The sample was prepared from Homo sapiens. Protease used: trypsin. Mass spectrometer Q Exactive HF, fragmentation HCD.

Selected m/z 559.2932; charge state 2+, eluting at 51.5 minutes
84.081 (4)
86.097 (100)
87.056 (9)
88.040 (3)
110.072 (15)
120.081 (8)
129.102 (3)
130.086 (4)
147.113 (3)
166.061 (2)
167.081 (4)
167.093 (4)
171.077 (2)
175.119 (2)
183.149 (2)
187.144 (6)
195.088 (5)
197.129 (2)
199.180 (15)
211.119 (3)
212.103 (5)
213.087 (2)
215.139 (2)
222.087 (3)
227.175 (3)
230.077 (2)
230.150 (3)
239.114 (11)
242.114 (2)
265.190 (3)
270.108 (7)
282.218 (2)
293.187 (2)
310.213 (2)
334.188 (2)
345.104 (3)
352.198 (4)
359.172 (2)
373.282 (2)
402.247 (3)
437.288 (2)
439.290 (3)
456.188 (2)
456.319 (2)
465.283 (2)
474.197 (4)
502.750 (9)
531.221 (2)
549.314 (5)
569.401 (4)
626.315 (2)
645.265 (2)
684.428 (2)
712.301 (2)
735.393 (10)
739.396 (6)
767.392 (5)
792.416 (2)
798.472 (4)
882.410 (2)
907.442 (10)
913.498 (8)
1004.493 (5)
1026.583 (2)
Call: IPD(+57.02)WFLNR
Reliability: 75%
Precursor neutral mass: 1116.572 Da
Peaks accounted for: 175.119 is y1 +R | 402.247 is y3 +LN | 549.314 is y4 +F | 735.393 is y5 +W | 907.442 is y6 +D(+57.02) | 1004.493 is y7 +P | 502.750 is y7++ | 183.149 is a2 | 242.114 is int PD(+57.02)-CO | 270.108 is int PD(+57.02) | 456.188 is int PD(+57.02)W | 86.097 is imm. L/I | 87.056 is imm. N | 120.081 is imm. F